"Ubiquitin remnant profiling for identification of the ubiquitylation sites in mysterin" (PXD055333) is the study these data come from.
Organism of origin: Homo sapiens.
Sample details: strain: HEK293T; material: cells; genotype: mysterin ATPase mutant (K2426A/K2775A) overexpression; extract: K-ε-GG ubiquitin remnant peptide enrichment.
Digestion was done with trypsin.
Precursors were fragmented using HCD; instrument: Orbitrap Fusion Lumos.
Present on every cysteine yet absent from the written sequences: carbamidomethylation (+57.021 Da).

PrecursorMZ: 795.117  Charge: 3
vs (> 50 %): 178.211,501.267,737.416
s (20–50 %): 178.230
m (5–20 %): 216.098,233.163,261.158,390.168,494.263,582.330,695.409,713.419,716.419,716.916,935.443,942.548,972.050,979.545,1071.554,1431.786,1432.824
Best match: FLSAVLAAQK(+114.04)AQSQLLVPEQK
Confidence: low, 60%
Lower-ranked matches: none of these [low, 40%]
Neutral mass: 2382.329 Da
Peak labels: y4 at 501.267, y6 at 713.419, b2 at 261.158, y5-H2O at 582.330, y6-H2O at 695.409, a2 at 233.163